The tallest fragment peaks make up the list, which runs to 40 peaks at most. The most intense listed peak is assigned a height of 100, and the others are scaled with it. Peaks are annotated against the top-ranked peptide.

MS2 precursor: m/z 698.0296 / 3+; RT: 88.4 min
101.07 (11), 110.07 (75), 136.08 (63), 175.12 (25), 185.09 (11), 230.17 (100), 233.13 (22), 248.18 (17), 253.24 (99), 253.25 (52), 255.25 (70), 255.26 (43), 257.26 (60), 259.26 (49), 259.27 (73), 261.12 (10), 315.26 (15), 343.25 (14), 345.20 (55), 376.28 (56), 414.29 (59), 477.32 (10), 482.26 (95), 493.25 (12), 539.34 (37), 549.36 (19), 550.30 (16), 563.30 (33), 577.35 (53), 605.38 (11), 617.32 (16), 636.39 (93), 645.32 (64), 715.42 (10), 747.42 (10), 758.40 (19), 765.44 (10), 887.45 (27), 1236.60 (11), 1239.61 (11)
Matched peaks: {"y1": 376.28, "y2": 539.34, "y3": 636.39, "y4": 765.44, "b1": 345.20, "b2": 482.26, "b3": 645.32, "b4": 758.40, "b5": 887.45, "y4-18": 747.42, "a3": 617.32, "internal PS": 185.09, "internal PY-28": 233.13, "internal PY": 261.12, "immonium Q": 101.07, "immonium H": 110.07, "immonium Y": 136.08, "whole tag": 230.17}
Leading candidate: [+229.1629]-N[+0.9840]HYIEQPSQEPYK[+229.1629] (firm)
Mods: a TMT 6/10/11-plex tag on the N-terminus, deamidation on N1 and a TMT 6/10/11-plex tag on K13
Chemical formula: C89[13C]8H144N20[15N]2O29
Calculated monoisotopic mass: 2091.0679 Da
Protein's organism: Mytilus galloprovincialis
Order not fixed by the main ion series: Q6-Q9

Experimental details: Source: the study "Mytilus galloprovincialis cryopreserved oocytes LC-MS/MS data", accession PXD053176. Sample organism: Mytilus galloprovincialis. Sample conditions: material: oocytes; multiplexed conditions: seawater control, DMSO 1.5 M, ethylene glycol 1.5 M, each cryoprotectant with flash freezing or monitored slow freezing; fraction: 2. The peptides come from proteins digested with trypsin. Acquisition was done on LTQ Orbitrap Elite.